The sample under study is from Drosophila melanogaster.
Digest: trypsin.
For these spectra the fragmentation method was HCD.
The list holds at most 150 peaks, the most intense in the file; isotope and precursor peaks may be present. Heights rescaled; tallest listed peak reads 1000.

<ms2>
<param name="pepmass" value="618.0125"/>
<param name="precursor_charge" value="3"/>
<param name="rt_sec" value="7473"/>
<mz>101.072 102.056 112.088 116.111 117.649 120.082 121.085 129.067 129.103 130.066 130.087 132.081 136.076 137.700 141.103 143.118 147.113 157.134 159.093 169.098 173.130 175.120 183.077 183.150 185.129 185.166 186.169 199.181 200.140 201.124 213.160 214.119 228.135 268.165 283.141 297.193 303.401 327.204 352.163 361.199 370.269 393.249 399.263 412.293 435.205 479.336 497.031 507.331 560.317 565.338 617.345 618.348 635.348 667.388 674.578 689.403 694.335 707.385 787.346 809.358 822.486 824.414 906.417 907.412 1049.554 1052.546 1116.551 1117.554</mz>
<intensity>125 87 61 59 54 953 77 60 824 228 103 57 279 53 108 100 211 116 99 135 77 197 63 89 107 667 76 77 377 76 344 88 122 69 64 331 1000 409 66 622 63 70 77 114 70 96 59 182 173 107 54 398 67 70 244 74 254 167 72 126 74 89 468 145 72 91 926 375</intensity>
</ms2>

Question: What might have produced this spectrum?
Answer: LVNLPAKPIPDAFDWR (prob. 99%)

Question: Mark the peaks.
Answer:
mz,ion
175.120,y1
361.199,y2
694.335,y5
809.358,y6
906.417,y7
1116.551,y9
213.160,b2
327.204,b3
185.166,a2
141.103,internal PA-CO
169.098,internal PA
200.140,internal AK
214.119,internal VN
228.135,internal NL
297.193,internal PAK
507.331,internal PAKPI
112.088,Imm-R-NH3
120.082,Imm-F
159.093,Imm-W
121.085,Imm-F 13C
186.169,a2 13C
907.412,y7 13C
1117.554,y9 13C

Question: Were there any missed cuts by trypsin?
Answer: No, none.

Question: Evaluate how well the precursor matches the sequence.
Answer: The error is +6.1 ppm, given a calculated m/z of 618.0087.

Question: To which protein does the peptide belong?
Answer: RH39096p (CtsK2, A1ZAU4), residues 195 to 210.

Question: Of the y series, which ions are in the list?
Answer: y1, y2, y5, y6, y7 and y9.